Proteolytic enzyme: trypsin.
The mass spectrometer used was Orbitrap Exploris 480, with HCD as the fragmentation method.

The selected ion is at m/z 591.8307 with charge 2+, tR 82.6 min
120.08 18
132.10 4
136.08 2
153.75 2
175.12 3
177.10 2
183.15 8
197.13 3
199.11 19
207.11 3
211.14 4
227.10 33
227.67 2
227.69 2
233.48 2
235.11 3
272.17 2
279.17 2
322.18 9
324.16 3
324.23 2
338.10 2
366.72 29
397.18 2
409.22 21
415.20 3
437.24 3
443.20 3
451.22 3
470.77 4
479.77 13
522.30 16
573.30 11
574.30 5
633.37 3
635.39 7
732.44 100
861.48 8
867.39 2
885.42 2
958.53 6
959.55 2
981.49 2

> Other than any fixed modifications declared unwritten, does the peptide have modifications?
Yes, as follows: cyclisation to pyroglutamate on the N-terminus.

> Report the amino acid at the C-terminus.
R, that is, arginine.

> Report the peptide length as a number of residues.
10 amino acid residues.

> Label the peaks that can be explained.
732.44 → y6
227.10 → internal-PE
366.72 → y6++
409.22 → y3
199.11 → internal-PE-CO
120.08 → imm F
522.30 → y4
479.77 → y8++
322.18 → b3
861.48 → b8
183.15 → internal-LP-CO
635.39 → y5
958.53 → y8
211.14 → internal-LP
470.77 → y8-H2O++
175.12 → y1
197.13 → a2
324.16 → internal-PEP
207.11 → b2-H2O
437.24 → internal-LPEP
451.22 → b4
235.11 → internal-SF
324.23 → internal-PLI

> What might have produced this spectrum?
[-17.0265]-QLPEPLISFR [firm, 99%]

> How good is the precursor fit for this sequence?
Taking 591.8295 as the calculated m/z, the error equals +2.0 ppm.

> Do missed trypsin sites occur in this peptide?
Missed sites: 0.